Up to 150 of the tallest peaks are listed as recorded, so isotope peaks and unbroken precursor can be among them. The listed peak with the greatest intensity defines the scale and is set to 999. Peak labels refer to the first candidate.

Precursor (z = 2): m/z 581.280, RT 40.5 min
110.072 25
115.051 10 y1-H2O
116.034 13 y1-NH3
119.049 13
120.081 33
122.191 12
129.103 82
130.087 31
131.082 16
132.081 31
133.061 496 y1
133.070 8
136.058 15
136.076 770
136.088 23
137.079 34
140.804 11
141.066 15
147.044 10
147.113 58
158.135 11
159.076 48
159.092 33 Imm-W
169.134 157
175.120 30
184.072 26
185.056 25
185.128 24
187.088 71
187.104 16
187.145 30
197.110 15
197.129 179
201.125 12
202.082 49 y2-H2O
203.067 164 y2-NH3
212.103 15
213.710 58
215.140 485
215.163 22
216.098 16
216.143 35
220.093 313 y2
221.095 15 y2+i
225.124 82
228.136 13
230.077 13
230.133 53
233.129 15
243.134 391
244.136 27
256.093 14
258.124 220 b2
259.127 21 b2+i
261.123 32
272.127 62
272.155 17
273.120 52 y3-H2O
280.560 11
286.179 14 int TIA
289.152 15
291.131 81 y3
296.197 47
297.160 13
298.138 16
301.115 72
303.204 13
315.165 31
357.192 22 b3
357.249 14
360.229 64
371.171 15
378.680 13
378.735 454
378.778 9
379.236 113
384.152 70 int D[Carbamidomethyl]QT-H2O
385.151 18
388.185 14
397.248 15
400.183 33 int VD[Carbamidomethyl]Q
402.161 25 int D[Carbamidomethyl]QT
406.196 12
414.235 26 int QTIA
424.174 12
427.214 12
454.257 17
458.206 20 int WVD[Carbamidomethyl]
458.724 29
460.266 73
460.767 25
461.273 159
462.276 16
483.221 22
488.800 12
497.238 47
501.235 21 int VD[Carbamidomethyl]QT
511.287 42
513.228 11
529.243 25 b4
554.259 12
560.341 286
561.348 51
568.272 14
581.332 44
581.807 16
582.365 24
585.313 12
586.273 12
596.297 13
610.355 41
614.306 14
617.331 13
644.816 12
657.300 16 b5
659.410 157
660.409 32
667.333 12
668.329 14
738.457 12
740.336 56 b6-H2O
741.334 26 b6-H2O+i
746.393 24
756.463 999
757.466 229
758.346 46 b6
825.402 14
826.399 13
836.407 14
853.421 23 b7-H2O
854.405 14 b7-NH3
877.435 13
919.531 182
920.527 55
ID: AWVD[Carbamidomethyl]QTIASN
Chance of being right: 0.90
Formula: C50H76N14O18 | Calculated monoisotopic mass: 1160.5462 Da | Bonds covered: 8 of 9 | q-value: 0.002 | Protein's organism: Danio rerio | Order taken from the database: A1-W2

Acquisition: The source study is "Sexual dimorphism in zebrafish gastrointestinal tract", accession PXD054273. The material is from Danio rerio. Sample details: material: gastrointestinal tract. The sample was digested using trypsin. Mass spectrometer: Q Exactive HF. Fragmentation method: HCD.